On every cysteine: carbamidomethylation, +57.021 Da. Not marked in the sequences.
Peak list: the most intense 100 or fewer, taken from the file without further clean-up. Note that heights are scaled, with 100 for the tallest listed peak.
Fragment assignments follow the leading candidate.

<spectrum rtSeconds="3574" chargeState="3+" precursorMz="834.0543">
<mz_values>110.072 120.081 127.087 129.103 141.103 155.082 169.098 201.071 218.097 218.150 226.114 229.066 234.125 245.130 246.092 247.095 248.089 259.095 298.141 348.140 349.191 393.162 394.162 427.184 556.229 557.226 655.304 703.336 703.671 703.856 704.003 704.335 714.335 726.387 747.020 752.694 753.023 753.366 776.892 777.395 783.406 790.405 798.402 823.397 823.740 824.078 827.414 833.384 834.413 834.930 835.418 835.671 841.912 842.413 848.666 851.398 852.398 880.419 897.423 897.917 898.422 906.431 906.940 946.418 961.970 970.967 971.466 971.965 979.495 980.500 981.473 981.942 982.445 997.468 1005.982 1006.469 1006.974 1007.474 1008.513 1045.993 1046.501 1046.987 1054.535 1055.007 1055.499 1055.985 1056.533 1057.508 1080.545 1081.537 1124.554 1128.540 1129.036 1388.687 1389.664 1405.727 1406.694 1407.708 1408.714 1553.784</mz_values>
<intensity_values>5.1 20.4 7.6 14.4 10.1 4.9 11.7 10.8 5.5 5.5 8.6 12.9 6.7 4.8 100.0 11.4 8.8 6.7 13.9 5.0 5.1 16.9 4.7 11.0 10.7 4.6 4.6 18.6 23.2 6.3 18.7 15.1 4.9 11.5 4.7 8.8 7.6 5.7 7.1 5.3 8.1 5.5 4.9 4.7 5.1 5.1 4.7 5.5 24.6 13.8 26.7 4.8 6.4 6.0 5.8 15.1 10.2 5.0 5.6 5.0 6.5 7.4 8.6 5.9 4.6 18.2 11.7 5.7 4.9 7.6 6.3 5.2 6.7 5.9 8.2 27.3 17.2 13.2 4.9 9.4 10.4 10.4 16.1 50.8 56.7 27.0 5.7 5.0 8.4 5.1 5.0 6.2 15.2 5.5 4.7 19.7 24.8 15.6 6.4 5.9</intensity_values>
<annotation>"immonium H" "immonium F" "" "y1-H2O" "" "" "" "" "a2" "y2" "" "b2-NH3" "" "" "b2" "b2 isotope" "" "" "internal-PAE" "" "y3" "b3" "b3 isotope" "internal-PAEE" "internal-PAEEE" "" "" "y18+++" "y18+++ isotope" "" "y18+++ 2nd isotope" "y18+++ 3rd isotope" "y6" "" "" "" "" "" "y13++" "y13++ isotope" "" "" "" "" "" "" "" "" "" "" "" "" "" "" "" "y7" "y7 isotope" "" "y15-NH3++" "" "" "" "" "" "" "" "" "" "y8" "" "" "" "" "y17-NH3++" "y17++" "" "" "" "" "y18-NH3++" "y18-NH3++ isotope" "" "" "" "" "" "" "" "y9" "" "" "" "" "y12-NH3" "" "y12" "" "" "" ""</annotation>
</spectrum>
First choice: MNFPAEEEFPDLTKHNNHMAK (99%)
Mods: none
Formula: C109H162N30O34S2
Theoretical neutral mass: 2499.1311 Da
Precursor mass error: +4.0 ppm
Matched intensity: 38%
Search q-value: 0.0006
Taxon: Pogona vitticeps
Residues whose order the peaks leave open: M1-N2, A5-E8, P10-L12, N16-H18, A20-K21

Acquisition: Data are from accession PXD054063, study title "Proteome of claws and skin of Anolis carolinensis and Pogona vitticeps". Species in the dataset: Anolis carolinensis and Pogona vitticeps. Recorded for this sample: material: back skin. Proteins were subjected to digestion with trypsin. Spectra from Orbitrap Exploris 480, fragmentation method HCD.